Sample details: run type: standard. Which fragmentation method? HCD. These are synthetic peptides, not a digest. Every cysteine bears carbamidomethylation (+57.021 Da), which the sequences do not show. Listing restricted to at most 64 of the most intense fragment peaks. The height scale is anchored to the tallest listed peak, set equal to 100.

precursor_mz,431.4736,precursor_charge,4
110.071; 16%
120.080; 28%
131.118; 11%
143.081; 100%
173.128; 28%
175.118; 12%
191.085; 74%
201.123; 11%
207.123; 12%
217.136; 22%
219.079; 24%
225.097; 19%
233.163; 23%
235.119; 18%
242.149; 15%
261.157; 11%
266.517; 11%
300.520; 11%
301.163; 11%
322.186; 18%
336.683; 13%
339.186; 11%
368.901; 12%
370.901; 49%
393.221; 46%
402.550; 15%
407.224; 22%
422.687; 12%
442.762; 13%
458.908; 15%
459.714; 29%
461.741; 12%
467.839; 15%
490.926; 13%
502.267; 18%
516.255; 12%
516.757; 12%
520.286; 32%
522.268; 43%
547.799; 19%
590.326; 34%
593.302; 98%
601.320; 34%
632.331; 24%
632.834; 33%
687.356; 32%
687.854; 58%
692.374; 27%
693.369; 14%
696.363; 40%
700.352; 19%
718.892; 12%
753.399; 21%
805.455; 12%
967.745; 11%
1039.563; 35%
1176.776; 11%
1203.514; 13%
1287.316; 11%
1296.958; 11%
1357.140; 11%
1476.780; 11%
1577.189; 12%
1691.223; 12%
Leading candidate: SMIQSHPHLVAEAFR
Probability: 0.99
Next best: none found
Modified residues: none; Precursor mass error: -1.1 ppm; Share of listed intensity explained: 53%; Bond coverage: 11 of 14; Measured neutral mass: 1721.865 Da; Order not fixed by the main ion series: S1-M2, S5-H6, P7-H8
Fragment ions:
110.071	immonium H
120.080	immonium F
175.118	y1+
191.085	a2+
207.123	HP-CO internal
219.079	b2+
225.097	SH internal
235.119	HP internal
242.149	IQ internal
322.186	y2+
393.221	y3+
459.714	b8++
502.267	y13+++
516.255	b9++
516.757	b9++ M+1
520.286	y9++
522.268	y4+
593.302	y5+
632.331	y11++
632.834	y11++ M+1
687.356	y12-H2O++
687.854	y12-NH3++
692.374	y6+
696.363	y12++
805.455	y7+
1039.563	y9+